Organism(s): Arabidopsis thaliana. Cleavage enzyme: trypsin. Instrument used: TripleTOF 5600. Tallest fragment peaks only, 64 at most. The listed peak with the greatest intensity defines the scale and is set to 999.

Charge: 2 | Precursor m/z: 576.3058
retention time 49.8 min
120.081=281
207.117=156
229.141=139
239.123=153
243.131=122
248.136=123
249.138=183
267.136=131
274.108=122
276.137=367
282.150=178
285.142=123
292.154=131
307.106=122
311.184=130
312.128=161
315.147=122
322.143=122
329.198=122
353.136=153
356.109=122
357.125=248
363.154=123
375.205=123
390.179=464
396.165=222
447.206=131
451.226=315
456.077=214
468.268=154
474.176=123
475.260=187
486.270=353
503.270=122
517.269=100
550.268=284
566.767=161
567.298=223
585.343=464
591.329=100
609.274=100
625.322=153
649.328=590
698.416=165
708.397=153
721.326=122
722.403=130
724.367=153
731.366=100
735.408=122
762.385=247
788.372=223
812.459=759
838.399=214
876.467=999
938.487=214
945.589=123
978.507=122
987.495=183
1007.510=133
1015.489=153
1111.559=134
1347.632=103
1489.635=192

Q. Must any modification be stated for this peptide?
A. Yes. What should be reported: oxidation on M8.

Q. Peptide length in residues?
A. Residues: 9.

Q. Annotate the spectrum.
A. {"y4": 550.268, "y5": 649.328, "y7": 876.467, "b2": 276.137, "b3": 390.179, "b4": 503.270, "y4-CH4SO": 486.270, "y5-CH4SO": 585.343, "y8-NH3": 987.495, "a2": 248.136, "prec-H2O 2+": 567.298, "Imm-F": 120.081}

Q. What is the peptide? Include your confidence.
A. FQNIVVEM[Oxidation]R - highly likely, 95%

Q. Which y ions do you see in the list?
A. y4, y5 and y7.

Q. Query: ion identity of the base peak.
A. What appears at m/z 876.467 is y7, namely the last 7 residues (NIVVEMR), charge 1+.

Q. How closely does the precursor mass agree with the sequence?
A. Theoretical m/z 576.2975; mass error +14.4 ppm.